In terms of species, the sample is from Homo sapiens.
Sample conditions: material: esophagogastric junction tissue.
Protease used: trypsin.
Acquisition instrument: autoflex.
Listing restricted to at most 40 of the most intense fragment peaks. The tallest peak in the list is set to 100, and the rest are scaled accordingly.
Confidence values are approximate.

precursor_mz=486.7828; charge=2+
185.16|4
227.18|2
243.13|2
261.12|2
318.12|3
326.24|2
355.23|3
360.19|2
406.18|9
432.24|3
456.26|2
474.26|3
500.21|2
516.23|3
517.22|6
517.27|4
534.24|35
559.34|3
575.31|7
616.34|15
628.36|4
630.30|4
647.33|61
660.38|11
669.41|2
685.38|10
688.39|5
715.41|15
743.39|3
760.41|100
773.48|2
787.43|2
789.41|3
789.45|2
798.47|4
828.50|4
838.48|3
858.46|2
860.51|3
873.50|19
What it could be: {"VIIIQAC(cam)R": "99%"}
Precursor error: -7.8 ppm; Bonds covered: 6 of 7; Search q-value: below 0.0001; Observed mass: 971.551 Da
Assigned peaks:
185.16: a2
227.18: int. II
318.12: y2-NH3
326.24: b3
355.23: int. IIQ
406.18: y3
516.23: y4-H2O
517.22: y4-NH3
534.24: y4
630.30: y5-NH3
647.33: y5
743.39: y6-NH3
760.41: y6
798.47: b7
873.50: y7